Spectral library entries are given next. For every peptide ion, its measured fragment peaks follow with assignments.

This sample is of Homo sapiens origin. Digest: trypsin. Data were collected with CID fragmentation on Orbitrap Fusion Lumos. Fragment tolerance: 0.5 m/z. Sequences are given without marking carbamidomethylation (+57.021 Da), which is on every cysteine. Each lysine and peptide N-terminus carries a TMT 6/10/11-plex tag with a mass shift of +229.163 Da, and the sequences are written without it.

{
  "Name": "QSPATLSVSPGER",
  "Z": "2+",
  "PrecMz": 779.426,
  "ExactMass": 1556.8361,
  "mzs": [230.19,330.23,358.27,359.22,376.27,387.23,417.33,441.18,442.14,445.29,446.29,458.22,459.19,503.26,545.24,613.40,622.29,686.31,712.08,714.37,715.62,726.76,729.91,731.33,732.34,734.33,738.26,744.37,748.03,749.25,753.33,756.01,758.01,759.11,762.59,765.08,767.72,768.74,771.09,827.41,828.35,845.48,873.32,915.46,946.38,996.52,1013.61,1014.57,1056.61,1083.51,1100.56,1101.74,1113.58,1114.80,1172.48,1200.64,1201.64,1202.69,1329.83,1384.69,1401.72,1402.69,1403.66,1404.78],
  "intensities": [101,164,338,138,76,79,127,119,80,325,87,184,92,116,118,107,157,125,87,150,136,138,75,165,135,88,300,550,346,146,83,101,341,169,462,435,121,81,1000,83,123,88,100,104,89,141,92,145,149,76,167,377,277,822,140,182,652,86,125,236,281,169,386,265],
  "ann": ["","a1","b1","","","","a2","y4-NH3","","b2","b2+i","y4","","","y5","b4","","a5","","b5","","","","y7","","","","","","","","","","","","","","","","b6 or y8-NH3","","","","","","b8-NH3","b8","","","b9-NH3","b9","","y11","","","y12","","","","","","","",""]
}
How sure: very strong

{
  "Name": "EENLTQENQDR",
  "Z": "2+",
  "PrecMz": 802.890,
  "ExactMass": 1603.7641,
  "mzs": [331.23,359.15,418.21,460.21,488.20,505.25,515.18,531.49,532.21,574.28,602.26,658.30,661.20,687.39,715.40,716.56,749.39,753.88,755.27,761.59,762.55,770.89,772.47,780.82,781.97,784.91,785.86,788.17,789.31,794.18,795.30,816.42,890.38,891.37,926.52,944.56,945.55,1003.47,1045.51,1056.46,1073.66,1100.52,1117.61,1187.56,1188.50,1228.54,1246.54,1247.53,1315.70,1357.58,1375.63,1412.56,1413.94,1429.56,1430.69,1431.74,1432.71,1433.71,1446.66,1447.64,1448.61,1449.63,1450.62,1451.65],
  "intensities": [68,156,29,62,235,38,91,31,291,33,253,37,101,104,428,38,81,28,32,30,52,148,287,281,58,98,192,50,110,1000,42,153,228,36,70,207,36,136,35,27,502,44,321,87,31,38,233,57,43,35,85,41,83,33,625,124,55,26,86,124,350,179,154,31],
  "ann": ["a1","b1","y3","a2","b2","","y4-NH3","","y4","a3","b3","","y5","a4","b4","b4+i","","","","","","","","","","","","","y6","parent-H2O²⁺","","b5","y7","y7+i","b6-H2O","b6","b6+i","y8","a7","b7-NH3","b7","y9-NH3","y9","b8","b8+i","y10-H2O","y10","y10+i","b9","","","b10-H2O","","","b10","b10+i","","","","","","","",""]
}
How sure: very strong

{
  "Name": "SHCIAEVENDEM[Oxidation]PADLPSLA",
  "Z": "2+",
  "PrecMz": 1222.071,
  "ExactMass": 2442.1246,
  "mzs": [387.30,500.35,614.35,693.15,727.36,757.26,757.96,783.42,784.47,798.43,799.41,822.38,831.29,912.85,914.70,915.51,927.51,928.58,940.84,963.75,964.63,972.90,997.63,1015.25,1015.93,1020.64,1026.60,1027.64,1029.46,1031.38,1077.83,1112.69,1121.67,1137.39,1146.06,1155.41,1156.65,1164.15,1168.96,1169.65,1178.15,1181.90,1190.71,1204.55,1205.45,1269.63,1270.55,1384.65,1385.63,1386.54,1513.74,1514.85,1596.71,1597.67,1643.69,1660.75,1661.72,1662.35,1663.01,1829.83,1841.86,1943.85,1945.02,1994.05],
  "intensities": [58,67,33,79,65,43,53,132,67,76,73,85,339,258,34,82,122,78,214,92,71,1000,165,76,33,107,161,121,704,30,39,119,86,78,47,143,109,57,244,39,114,95,365,41,42,40,51,131,145,41,112,168,46,76,35,212,398,33,57,51,37,48,172,41],
  "ann": ["y4","y5","b3","","b4","","","y8","y8+i","b5","","","b12²⁺","","","","b6","b6+i","","","","b15²⁺","","","","","b7","b7+i","b16²⁺","","","","","","","b8","","","","","","","","","","b9","y12-H2O","b10","","","b11","","","","b12-NH3","b12","","","","y17","","b15","",""]
}
How sure: very strong

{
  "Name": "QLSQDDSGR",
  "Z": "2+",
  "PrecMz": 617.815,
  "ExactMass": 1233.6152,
  "mzs": [215.17,230.20,284.10,302.16,319.21,320.00,330.25,358.20,359.04,405.36,416.25,417.25,434.22,435.17,443.16,457.24,471.27,511.69,521.98,532.16,539.40,540.33,549.22,558.34,559.42,567.73,568.80,570.01,588.03,593.94,596.08,596.93,600.12,602.92,606.06,608.67,609.32,668.32,677.35,686.35,704.36,764.32,765.39,775.41,778.39,784.49,801.53,819.48,877.57,899.38,916.55,988.47,1003.49,1005.63,1042.42,1060.53,1061.62,1062.58,1076.40,1077.49,1078.45,1079.47,1080.44,1081.28],
  "intensities": [18,48,16,27,660,43,56,162,15,29,21,17,443,34,18,49,147,39,21,16,16,16,29,75,15,32,17,33,20,18,37,45,73,44,17,140,195,20,19,74,15,134,14,17,43,17,632,19,206,20,1000,17,60,35,21,57,15,23,14,47,38,245,105,25],
  "ann": ["","","","y3-NH3","y3","","a1","b1","b1+i","","y4-H2O","","y4","y4+i","","","b2","","","","","","y5","b3","b3+i","","","","","","","","","","","parent-H2O²⁺","","","","b4","","y7","y7+i","","","","b5","","y8","b6-NH3","b6","","b7","","b8-H2O","b8","b8+i","","","","","","",""]
}
How sure: very strong